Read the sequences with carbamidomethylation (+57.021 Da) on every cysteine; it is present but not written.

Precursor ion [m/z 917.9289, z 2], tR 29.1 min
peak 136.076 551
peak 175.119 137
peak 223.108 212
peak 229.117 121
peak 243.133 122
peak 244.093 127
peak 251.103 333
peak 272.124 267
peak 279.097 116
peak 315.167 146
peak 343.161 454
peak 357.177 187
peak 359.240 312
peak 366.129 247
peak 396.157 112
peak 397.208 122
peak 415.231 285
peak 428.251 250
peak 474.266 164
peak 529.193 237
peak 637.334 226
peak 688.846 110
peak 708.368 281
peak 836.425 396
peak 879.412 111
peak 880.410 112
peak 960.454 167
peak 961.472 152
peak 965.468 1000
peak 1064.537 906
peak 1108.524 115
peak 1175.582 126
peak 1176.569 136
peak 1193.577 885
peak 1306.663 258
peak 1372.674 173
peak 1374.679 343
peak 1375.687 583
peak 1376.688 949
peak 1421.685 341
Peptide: YSYDLEVEQAYDLAR [firm]
Molecular formula: C82H119N19O29 | Precursor mass error: +0.6 ppm | Explained intensity: 60% | Protein: Proteasome subunit beta type-5 (PSMB5, P28074) | Precursor neutral mass: 1833.843 Da | Residues whose order the peaks leave open: Y1-S2, L13-A14
Annotated peaks:
| m/z | ion |
|---|---|
| 175.119 | y(1) |
| 359.240 | y(3) |
| 474.266 | y(4) |
| 637.334 | y(5) |
| 708.368 | y(6) |
| 836.425 | y(7) |
| 965.468 | y(8) |
| 1064.537 | y(9) |
| 1193.577 | y(10) |
| 1306.663 | y(11) |
| 1421.685 | y(12) |
| 251.103 | b(2) |
| 529.193 | b(4) |
| 396.157 | b(3)-18 |
| 223.108 | a(2) |
| 229.117 | internal DL |
| 243.133 | internal LE |
| 279.097 | internal YD |
| 357.177 | internal VEQ |
| 366.129 | internal SYD |
| 136.076 | immonium Y |

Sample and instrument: The sample originates from Homo sapiens. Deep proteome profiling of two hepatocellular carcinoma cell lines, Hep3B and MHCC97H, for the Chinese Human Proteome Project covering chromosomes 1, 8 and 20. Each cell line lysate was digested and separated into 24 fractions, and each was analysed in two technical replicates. The sample: run type: fraction series; strain: Hep3B; material: cells; health: hepatocellular carcinoma; method: Q Exactive, data-dependent LC-MS/MS; fraction: fraction 24. Ions fragmented via HCD.